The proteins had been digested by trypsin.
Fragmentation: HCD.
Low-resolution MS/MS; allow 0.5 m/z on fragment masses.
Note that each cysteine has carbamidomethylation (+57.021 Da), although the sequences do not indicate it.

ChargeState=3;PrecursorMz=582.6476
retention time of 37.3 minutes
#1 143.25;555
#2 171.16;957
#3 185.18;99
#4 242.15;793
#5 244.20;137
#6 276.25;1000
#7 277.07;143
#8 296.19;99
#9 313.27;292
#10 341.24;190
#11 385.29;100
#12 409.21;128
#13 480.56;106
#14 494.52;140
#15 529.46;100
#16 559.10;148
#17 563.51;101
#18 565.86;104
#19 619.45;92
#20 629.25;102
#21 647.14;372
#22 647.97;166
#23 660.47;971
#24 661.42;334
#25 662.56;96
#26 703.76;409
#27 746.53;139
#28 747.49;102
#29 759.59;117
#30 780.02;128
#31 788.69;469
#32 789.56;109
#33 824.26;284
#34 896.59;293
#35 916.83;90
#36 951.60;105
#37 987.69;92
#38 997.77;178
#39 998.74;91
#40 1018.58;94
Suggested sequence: VAAVIGTHTHVPTADTR, probability 0.99
Mods: none
Chemical formula: C75H124N24O24
Monoisotopic mass: 1744.9220 Da
Error: -0.6 ppm
Cleavages seen: 11 of 16
Species: Deinococcus radiodurans
Neutral mass: 1744.921 Da
Peak assignments: a2 143.25 | b2 171.16 | b3 242.15 | y2 276.25 | a4 313.27 | b4 341.24 | b10++ 494.52 | y10-H2O++ 559.10 | y5 563.51 | y12++ 647.14 | y6 660.47 | y6 13C 661.42 | y13++ 703.76 | y7 759.59 | y15++ 788.69 | y16++ 824.26 | y8 896.59 | b10 987.69 | y9 997.77 | y9 13C 998.74